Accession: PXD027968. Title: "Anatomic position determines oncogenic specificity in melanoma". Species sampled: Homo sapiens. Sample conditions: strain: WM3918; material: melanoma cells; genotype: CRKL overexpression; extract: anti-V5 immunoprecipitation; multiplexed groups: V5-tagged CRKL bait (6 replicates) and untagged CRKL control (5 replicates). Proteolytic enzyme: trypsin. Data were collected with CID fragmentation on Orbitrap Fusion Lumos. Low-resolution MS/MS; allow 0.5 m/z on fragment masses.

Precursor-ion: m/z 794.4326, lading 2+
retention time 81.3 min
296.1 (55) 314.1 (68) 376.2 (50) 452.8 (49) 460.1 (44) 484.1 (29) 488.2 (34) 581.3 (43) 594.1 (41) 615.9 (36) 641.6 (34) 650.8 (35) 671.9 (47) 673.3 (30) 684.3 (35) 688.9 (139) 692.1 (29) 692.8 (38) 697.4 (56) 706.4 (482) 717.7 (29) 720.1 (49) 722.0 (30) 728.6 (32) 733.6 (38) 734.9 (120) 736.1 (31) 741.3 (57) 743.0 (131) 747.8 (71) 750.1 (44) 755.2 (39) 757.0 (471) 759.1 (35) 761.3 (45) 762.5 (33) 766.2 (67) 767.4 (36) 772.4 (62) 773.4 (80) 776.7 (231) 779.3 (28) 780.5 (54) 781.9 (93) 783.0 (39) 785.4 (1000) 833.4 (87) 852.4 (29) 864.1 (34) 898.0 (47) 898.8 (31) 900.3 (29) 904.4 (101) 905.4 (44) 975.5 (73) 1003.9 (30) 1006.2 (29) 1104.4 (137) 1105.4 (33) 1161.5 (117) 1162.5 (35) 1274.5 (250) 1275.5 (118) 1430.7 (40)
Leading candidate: [TMT6plex]-TELFIAAEGIHTG [secure]
PTMs: a TMT 6/10/11-plex tag on the N-terminus | Precursor mass error: -0.0 ppm | Explained intensity: 59% | Backbone bonds with an ion: 10 of 12 | Source protein: Large ribosomal subunit protein uL2 (RPL8, P62917) | Position in protein: 73-85 | Precursor neutral mass: 1586.851 Da | Termini: one end was not made by the enzyme
Interpreted peaks:
m/z 296.1: y(3)-H2O
m/z 314.1: y(3)
m/z 460.1: b(2)
m/z 484.1: y(5)
m/z 684.3: y(7)
m/z 706.4: b(11)++
m/z 720.1: b(4)
m/z 755.2: y(8)
m/z 757.0: b(12)++
m/z 785.4: p-H2O++
m/z 833.4: b(5)
m/z 904.4: b(6)
m/z 905.4: b(6) 13C
m/z 975.5: b(7)
m/z 1104.4: b(8)
m/z 1105.4: b(8) 13C
m/z 1161.5: b(9)
m/z 1162.5: b(9) 13C
m/z 1274.5: b(10)
m/z 1275.5: b(10) 13C